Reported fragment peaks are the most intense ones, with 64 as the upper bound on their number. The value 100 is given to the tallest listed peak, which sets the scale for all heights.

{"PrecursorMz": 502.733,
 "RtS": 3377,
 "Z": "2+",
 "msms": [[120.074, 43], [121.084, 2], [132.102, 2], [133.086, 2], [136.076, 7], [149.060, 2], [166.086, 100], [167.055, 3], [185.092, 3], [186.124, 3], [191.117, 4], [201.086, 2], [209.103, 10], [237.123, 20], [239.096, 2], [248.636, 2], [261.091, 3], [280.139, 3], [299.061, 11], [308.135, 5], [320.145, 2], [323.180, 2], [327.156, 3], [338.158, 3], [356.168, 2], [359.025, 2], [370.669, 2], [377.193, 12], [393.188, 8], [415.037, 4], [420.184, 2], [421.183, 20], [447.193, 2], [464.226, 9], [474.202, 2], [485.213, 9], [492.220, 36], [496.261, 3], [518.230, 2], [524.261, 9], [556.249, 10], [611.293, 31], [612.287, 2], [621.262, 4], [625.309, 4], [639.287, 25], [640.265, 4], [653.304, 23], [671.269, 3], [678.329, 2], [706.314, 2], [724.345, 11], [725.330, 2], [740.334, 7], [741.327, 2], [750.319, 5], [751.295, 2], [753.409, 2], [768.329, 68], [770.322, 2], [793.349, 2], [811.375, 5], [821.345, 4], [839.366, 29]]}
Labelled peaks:
166.086 → y1
237.123 → y2
421.183 → b4
492.220 → b5
639.287 → b6
320.145 → b6++
768.329 → b7
839.366 → b8
420.184 → b8++
750.319 → b7-H2O
185.092 → a2
393.188 → a4
464.226 → a5
611.293 → a6
740.334 → a7
811.375 → a8
201.086 → internal EA
209.103 → internal AH
280.139 → internal AHA
377.193 → internal PAHA
485.213 → internal HAFE
524.261 → internal PAHAF
653.304 → internal PAHAFE
Interpretation: DPAHAFEAF - 99%
Calculated monoisotopic mass: 1003.4399 Da
Share of listed intensity explained: 71%
Bonds covered: 5 of 8
Protein's organism: Homo sapiens
Observed mass: 1003.451 Da
Residues whose order the peaks leave open: D1-H4

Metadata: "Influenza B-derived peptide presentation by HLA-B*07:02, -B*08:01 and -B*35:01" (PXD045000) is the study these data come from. Taxon: Homo sapiens. The sample: strain: C1R.B*35:01; material: B-lymphoblastoid cells; genotype: transfected with HLA-B*35:01; treatment: uninfected; extract: HLA class I peptides immunopurified with W6/32 antibody; fraction: pool 1. No digest: the peptides were measured without adding a protease. MS instrument: Q Exactive.